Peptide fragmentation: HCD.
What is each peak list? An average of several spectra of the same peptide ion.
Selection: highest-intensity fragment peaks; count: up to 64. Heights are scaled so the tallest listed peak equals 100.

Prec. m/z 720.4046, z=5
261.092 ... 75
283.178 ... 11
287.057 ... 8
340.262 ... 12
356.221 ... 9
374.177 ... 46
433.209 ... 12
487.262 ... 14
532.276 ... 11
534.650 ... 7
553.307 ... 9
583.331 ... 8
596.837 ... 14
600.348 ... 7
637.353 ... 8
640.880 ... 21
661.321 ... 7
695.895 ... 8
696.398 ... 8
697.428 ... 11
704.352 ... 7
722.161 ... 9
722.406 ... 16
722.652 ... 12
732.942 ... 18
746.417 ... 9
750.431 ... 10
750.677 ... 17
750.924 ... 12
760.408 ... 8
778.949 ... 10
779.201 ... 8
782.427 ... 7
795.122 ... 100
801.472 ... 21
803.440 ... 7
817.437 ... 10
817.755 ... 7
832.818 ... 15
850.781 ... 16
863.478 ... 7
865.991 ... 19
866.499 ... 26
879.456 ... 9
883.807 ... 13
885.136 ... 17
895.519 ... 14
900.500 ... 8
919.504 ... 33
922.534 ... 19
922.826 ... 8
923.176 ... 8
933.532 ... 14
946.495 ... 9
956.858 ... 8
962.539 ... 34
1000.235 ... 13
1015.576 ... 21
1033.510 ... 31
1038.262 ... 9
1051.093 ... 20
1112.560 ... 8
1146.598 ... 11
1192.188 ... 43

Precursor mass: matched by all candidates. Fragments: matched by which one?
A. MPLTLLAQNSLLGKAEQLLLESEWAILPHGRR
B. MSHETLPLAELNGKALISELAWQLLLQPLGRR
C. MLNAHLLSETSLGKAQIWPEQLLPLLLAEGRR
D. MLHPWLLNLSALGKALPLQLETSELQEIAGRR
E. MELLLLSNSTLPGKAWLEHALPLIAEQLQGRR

E - MELLLLSNSTLPGKAWLEHALPLIAEQLQGRR. The number of matched b and y ions is 3 for A, 0 for B, 0 for C, 0 for D and 21 for E.

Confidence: high, 99%
Identified fragments: 261.092: b2, 283.178: int. PGK, 340.262: int. LLL, 356.221: int. ELL, 374.177: b3, 487.262: b4, 534.650: y14^3, 600.348: b5, 640.880: y11^2, 697.428: y12^2, 732.942: y13^2, 795.122: y21^3, 801.472: y14^2, 832.818: y22^3, 865.991: y15^2, 866.499: y23^3, 895.519: y24^3, 922.534: y16^2, 933.532: y25^3, 962.539: y26^3, 1000.235: y27^3, 1015.576: y17^2, 1051.093: y18^2, 1192.188: y21^2